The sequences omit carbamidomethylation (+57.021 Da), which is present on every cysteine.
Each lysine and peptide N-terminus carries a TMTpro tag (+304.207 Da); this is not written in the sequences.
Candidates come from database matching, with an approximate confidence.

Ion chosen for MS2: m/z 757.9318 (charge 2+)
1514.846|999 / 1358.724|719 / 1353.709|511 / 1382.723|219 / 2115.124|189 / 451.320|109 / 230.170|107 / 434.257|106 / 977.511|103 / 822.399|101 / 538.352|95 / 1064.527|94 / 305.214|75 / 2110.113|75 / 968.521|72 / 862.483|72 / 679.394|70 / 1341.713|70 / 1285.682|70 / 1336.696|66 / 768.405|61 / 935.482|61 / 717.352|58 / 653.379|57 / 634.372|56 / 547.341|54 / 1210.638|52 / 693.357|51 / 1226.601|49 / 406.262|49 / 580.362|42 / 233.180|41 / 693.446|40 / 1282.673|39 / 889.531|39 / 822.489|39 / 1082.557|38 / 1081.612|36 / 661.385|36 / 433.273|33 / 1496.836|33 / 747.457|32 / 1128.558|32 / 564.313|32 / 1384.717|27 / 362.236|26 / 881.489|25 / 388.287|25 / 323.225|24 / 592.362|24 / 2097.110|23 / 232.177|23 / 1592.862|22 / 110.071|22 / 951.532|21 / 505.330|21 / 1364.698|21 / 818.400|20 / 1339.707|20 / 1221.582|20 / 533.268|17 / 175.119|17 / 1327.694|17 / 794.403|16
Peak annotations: 305.214 [intact tag] | 406.262 [a1] | 434.257 [b1] | 451.320 [y1] | 538.352 [y2] | 547.341 [b2] | 634.372 [b3] | 653.379 [y3] | 747.457 [b4] | 768.405 [y4] | 862.483 [b5] | 881.489 [y5] | 968.521 [y6] | 977.511 [b6] | 1081.612 [y7] | 1514.846 [prec]
Rank 1: EISIDDSK
Posterior probability: 99%
Modifications: only the fixed ones
Elemental formula: C53[13C]14H113N11[15N]4O23
Mass error: +0.4 ppm
Backbone bonds with an ion: 7 of 7
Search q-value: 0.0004
Protein: Ryanodine receptor 2 (Ryr2, B0LPN4)
Species: Rattus norvegicus
Observed mass: 1513.849 Da

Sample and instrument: The sample was taken from Rattus norvegicus. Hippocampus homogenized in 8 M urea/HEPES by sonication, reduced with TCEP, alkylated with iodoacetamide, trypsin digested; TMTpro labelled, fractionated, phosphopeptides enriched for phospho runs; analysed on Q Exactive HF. Recorded for this sample: material: hippocampus; time: young adult (8 weeks old at start); tmt mix: ethanol gavage and water gavage rats; fraction: 18. Digest: trypsin. Run on Q Exactive HF.